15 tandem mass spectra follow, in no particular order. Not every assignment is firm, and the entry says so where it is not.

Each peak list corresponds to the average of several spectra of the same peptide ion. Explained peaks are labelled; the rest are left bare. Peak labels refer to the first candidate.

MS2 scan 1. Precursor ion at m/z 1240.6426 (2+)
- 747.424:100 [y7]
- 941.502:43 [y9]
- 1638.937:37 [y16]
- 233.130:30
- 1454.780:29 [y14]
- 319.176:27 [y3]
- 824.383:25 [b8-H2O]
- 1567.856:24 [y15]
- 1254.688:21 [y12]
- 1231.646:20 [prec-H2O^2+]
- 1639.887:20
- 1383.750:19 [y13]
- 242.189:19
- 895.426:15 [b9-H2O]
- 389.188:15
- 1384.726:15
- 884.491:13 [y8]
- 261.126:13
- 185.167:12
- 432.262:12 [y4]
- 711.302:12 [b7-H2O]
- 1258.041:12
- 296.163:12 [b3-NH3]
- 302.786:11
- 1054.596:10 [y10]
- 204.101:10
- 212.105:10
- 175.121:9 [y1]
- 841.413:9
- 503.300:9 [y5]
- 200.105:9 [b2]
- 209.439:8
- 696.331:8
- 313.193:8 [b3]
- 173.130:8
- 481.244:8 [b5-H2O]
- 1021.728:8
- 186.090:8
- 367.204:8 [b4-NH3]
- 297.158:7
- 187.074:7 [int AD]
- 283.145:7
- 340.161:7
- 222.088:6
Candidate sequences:
- QALADDN[Deamidated]LALAESLLGHPFAISGR | high, 99%

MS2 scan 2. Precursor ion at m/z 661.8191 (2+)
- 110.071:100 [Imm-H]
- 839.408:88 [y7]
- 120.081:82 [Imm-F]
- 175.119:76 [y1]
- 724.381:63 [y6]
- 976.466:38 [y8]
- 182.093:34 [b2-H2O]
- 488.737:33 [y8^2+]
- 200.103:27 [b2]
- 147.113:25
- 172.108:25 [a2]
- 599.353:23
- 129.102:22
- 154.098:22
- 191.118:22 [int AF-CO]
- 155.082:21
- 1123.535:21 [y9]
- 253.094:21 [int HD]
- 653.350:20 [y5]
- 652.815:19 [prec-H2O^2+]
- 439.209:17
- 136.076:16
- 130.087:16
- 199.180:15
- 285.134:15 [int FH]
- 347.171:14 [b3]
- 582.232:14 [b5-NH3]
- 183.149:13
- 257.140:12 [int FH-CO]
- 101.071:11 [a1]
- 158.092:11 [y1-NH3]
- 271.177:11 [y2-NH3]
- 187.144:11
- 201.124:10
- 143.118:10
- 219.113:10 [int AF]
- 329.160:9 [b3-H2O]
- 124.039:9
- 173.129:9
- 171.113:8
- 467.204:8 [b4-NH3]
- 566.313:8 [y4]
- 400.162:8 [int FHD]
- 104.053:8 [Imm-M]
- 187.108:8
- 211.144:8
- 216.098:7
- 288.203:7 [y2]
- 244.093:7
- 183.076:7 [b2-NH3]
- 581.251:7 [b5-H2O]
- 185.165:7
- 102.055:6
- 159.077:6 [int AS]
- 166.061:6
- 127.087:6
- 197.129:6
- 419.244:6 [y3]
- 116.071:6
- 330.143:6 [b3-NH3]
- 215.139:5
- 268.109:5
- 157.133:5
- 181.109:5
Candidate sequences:
- QAFHDASFMLR | high, 99%

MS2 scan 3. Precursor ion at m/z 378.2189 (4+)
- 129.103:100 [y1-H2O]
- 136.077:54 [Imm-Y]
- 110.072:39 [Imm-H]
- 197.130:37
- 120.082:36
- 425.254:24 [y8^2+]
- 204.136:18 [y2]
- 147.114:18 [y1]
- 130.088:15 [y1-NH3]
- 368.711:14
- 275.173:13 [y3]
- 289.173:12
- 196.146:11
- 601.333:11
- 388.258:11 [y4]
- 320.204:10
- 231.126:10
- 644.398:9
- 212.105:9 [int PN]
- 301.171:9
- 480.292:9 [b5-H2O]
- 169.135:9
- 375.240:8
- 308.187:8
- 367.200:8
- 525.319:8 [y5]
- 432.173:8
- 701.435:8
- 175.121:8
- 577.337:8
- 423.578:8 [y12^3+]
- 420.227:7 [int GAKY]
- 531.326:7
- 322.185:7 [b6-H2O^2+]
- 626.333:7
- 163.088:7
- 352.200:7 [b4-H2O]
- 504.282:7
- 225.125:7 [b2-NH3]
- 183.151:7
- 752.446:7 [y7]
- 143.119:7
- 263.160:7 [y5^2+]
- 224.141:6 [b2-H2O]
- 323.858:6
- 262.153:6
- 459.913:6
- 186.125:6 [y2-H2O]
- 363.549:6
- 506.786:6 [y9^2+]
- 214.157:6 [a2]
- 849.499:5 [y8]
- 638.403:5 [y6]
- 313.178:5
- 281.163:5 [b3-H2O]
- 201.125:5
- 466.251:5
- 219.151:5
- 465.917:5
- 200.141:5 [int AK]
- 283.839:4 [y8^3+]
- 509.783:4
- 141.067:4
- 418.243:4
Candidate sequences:
- QLGAKYPNLHLAGK | high, 99%

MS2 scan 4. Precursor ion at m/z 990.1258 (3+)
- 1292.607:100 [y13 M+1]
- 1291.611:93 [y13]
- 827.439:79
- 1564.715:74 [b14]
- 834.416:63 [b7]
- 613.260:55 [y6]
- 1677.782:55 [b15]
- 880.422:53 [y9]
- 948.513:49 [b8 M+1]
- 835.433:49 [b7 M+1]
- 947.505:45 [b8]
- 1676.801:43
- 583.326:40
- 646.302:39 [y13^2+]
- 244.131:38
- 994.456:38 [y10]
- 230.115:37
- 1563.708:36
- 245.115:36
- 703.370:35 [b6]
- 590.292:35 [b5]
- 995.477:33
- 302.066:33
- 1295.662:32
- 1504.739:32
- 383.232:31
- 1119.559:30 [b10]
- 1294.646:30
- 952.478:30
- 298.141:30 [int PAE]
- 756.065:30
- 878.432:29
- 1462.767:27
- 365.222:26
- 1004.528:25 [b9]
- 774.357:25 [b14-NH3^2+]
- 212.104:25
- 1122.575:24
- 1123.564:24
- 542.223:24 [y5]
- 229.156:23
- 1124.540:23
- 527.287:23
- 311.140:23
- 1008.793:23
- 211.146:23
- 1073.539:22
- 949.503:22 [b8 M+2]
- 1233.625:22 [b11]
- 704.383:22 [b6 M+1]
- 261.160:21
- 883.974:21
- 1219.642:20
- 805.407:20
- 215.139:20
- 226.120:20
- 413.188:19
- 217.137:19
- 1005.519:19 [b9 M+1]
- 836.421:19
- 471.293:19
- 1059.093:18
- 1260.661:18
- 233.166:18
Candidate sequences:
- Q[Gln->pyro-Glu]ILDHIMLGDNN[Deamidated]TDLPAENPAVAAAEDH | low, 55%
- Q[Gln->pyro-Glu]ILDHIMLGDN[Deamidated]NTDLPAENPAVAAAEDH | very low, 30%
Localization is not certain.

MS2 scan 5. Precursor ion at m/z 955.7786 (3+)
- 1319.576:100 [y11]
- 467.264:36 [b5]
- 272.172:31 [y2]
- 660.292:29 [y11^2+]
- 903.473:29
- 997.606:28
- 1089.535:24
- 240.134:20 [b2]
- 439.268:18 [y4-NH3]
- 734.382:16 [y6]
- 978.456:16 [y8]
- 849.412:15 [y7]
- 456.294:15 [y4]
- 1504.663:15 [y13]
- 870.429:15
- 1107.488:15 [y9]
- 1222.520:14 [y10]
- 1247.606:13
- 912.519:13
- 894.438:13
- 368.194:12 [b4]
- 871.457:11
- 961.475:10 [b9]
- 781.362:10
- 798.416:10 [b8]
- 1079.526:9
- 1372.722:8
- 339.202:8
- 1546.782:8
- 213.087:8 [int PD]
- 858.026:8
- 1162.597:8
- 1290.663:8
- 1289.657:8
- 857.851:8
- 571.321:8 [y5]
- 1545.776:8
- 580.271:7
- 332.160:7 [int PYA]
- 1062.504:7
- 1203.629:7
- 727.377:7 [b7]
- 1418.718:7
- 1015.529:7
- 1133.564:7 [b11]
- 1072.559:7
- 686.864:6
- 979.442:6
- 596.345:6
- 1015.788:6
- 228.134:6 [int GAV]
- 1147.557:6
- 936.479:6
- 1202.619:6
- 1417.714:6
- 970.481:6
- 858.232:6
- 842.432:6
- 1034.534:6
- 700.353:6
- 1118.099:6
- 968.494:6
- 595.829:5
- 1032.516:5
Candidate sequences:
- Q[Gln->pyro-Glu]KGAVPYAYTAN[Deamidated]LGQPDEEDYDAIPR | high, 99%

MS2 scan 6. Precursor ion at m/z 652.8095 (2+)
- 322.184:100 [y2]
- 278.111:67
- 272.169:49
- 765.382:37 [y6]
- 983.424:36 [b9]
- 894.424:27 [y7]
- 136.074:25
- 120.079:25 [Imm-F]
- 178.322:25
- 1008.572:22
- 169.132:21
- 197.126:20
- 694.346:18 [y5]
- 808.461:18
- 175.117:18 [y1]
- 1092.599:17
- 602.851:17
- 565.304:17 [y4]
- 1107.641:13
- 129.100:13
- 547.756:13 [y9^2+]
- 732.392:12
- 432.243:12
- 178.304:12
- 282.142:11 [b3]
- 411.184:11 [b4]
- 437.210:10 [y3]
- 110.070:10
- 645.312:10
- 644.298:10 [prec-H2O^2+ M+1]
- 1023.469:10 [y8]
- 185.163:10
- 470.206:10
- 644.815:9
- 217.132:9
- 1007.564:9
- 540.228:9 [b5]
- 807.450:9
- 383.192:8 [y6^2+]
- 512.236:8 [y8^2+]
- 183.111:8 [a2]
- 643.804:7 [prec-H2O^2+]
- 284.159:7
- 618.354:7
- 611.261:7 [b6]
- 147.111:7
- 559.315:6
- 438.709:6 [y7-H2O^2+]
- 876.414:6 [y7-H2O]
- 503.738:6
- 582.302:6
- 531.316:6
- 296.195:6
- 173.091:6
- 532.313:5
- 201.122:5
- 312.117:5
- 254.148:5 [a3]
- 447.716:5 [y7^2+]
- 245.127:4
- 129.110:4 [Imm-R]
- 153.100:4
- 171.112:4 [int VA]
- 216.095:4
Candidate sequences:
- Q[Gln->pyro-Glu]VAEEAEKDFR | high, 99%

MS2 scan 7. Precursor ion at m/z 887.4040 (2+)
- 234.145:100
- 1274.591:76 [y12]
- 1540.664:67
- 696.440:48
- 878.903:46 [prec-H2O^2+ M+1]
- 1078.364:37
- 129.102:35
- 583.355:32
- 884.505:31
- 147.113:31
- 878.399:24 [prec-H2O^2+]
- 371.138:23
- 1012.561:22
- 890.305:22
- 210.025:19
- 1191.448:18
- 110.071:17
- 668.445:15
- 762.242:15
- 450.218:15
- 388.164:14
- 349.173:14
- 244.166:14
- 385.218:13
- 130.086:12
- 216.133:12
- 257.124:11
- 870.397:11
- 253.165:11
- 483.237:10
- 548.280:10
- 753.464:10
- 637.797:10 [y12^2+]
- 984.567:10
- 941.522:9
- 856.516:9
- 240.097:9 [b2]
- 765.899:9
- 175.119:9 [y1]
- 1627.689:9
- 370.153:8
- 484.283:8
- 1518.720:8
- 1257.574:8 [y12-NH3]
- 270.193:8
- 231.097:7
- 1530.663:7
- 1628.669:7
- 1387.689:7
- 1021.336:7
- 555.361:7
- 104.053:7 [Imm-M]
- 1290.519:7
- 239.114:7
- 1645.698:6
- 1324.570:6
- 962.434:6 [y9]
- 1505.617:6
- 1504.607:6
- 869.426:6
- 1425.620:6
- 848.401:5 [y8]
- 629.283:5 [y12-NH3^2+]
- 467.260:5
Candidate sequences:
- Q[Gln->pyro-Glu]QM[Oxidation]LPNTNGGMLNSNR | fairly high, 90%

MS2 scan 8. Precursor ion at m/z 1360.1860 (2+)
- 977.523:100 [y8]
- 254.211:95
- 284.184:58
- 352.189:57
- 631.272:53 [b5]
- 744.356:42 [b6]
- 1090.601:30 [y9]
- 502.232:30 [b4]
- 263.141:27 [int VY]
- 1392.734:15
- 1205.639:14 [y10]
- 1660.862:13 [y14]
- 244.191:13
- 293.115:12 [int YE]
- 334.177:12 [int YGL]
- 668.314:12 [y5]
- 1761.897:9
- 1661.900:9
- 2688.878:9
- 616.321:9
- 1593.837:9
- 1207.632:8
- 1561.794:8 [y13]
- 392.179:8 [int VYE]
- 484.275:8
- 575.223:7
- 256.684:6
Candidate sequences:
- Q[Gln->pyro-Glu]QVYELSEVVDQLDIPVLC[Carbamidomethyl]YGLR | fairly high, 90%

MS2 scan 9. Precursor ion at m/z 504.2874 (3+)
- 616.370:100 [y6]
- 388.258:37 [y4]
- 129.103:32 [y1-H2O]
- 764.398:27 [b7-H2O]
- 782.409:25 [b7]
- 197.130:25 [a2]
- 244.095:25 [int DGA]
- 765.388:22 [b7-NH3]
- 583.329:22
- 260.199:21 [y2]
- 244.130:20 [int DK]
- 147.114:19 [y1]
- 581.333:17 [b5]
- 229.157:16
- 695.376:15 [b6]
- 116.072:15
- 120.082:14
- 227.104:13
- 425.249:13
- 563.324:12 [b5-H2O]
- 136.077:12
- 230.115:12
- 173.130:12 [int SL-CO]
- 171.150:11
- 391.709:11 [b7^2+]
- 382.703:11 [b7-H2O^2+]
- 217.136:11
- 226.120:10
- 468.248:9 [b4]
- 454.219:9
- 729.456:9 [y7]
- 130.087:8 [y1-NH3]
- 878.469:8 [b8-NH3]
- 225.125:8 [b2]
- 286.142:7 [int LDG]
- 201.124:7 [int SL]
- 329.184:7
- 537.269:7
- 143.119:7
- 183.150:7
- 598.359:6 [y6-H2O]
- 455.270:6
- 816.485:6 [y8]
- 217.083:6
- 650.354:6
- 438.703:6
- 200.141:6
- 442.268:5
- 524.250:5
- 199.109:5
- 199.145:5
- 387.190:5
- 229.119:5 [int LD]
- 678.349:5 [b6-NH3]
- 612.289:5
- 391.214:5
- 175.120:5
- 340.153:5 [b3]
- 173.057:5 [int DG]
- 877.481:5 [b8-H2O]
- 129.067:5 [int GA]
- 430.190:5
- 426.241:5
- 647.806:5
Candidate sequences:
- Q[Gln->pyro-Glu]LDKLNSLLDGALK | high, 99%

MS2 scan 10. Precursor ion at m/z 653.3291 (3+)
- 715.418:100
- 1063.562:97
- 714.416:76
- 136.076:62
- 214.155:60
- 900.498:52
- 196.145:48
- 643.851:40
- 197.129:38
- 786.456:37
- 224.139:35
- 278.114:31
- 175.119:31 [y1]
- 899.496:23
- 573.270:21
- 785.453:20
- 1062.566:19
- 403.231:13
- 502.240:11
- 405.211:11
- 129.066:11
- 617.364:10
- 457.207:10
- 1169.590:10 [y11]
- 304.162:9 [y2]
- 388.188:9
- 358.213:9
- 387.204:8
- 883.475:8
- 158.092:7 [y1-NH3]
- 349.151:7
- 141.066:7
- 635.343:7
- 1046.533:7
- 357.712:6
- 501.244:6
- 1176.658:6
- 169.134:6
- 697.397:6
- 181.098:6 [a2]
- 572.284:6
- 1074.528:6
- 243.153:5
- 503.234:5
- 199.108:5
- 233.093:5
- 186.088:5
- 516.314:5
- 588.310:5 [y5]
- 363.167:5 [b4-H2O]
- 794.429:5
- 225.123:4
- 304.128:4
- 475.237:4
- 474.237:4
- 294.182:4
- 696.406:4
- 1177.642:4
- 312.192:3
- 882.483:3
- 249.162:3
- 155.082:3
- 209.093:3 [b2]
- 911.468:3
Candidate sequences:
- Q[Gln->pyro-Glu]PATASLHPENAGIAVNER | medium, 80%

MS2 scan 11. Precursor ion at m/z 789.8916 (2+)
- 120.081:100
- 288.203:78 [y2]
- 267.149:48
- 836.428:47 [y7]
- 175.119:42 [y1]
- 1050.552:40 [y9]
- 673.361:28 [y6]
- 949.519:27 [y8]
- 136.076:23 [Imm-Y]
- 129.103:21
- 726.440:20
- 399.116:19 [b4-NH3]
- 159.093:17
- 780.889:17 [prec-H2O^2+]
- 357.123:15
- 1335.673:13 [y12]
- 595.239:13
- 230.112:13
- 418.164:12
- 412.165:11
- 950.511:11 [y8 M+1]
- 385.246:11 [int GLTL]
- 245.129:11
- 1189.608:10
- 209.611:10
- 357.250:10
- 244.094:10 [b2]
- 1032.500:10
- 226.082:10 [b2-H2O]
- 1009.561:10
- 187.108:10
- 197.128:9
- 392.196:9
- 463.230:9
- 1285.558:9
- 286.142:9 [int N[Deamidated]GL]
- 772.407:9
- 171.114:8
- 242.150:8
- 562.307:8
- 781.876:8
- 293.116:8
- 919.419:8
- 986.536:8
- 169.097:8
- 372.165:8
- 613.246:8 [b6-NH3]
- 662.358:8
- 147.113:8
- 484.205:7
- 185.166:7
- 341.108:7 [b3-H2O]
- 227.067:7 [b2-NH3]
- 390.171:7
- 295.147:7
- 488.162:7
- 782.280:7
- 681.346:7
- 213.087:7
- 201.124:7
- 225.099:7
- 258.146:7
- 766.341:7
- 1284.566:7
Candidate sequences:
- QDN[Deamidated]GLTLYGNVDIR | high, 99%

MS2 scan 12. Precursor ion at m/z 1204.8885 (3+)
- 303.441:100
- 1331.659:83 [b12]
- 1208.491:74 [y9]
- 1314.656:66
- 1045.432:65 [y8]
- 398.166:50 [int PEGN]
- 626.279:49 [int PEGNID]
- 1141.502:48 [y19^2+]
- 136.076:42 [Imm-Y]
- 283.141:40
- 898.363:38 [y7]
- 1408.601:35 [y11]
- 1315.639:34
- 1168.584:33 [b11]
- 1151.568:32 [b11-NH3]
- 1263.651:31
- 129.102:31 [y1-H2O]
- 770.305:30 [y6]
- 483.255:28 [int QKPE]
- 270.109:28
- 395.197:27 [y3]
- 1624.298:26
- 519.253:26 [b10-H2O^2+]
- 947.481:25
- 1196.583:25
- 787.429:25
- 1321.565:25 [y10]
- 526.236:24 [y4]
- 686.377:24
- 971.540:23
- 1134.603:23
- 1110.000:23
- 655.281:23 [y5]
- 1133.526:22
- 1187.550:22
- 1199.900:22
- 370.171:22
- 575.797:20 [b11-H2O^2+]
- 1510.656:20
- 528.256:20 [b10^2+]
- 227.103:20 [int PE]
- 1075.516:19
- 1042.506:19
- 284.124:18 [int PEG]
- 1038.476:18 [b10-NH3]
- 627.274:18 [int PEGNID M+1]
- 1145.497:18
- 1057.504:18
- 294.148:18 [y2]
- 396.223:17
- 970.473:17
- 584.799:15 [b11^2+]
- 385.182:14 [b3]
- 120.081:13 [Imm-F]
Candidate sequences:
- QQQKPEGSATLYPEGNIDFTSLYFQDEMTM[Oxidation]K | fairly high, 90%

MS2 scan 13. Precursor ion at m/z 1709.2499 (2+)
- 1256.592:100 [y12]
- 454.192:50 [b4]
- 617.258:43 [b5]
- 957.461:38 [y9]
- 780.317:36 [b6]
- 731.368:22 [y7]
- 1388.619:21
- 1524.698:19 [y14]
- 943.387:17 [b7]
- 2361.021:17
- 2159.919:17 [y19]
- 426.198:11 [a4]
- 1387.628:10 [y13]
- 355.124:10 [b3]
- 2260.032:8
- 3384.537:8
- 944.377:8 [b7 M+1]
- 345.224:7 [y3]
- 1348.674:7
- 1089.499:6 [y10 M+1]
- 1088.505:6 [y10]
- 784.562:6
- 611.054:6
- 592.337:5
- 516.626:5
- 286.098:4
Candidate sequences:
- Q[Gln->pyro-Glu]ENVYYYITTLN[Deamidated]EN[Deamidated]YHMPAMPEGAEEGIR | fairly high, 90%

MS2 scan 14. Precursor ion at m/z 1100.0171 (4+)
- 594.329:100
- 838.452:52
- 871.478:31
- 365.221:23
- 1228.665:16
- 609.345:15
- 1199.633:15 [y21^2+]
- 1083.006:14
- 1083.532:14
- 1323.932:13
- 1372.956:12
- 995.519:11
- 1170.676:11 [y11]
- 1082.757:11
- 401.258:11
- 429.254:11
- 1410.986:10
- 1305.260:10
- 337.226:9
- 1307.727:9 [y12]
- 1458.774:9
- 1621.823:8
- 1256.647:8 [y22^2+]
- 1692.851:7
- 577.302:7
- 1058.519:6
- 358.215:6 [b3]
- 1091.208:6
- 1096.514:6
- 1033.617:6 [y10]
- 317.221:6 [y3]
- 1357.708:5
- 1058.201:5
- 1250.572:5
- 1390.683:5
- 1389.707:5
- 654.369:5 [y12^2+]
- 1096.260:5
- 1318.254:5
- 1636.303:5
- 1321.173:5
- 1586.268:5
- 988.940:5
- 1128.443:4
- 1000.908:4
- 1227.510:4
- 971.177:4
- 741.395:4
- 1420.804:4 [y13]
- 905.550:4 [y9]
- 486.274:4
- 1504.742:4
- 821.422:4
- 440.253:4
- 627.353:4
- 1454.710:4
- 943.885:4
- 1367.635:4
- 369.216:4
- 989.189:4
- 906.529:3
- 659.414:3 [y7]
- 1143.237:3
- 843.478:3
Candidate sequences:
- PLFGYC[Carbamidomethyl]C[Carbamidomethyl]SGVVYTEHDNPEETMYQVLHHQFVASALAVK | fairly high, 90%

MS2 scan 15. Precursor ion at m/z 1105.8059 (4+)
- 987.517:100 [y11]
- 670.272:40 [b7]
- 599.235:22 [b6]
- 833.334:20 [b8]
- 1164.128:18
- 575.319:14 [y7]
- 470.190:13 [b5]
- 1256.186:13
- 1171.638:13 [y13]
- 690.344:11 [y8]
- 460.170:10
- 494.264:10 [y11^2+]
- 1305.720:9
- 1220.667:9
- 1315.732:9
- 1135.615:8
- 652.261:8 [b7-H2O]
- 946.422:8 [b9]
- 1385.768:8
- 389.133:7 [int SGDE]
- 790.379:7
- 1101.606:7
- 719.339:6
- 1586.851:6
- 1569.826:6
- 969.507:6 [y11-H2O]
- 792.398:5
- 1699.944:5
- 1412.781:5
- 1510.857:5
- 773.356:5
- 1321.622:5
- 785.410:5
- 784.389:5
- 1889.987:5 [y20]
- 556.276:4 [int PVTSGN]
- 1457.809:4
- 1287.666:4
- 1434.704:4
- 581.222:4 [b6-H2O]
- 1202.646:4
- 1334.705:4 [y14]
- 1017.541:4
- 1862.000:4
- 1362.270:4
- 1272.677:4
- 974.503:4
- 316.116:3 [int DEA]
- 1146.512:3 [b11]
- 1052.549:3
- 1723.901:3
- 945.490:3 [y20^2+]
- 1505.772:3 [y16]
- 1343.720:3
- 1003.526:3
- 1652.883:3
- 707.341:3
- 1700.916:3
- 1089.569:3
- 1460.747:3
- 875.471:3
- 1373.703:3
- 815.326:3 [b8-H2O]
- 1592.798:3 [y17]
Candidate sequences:
- Q[Gln->pyro-Glu]VSGDEAYLEAAPLAELHAPAGMILPVTSGNYAIPVTN[Deamidated]GSGAVGK | fairly high, 90%

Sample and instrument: Organism of origin: Escherichia coli. Spectra were acquired by HCD fragmentation.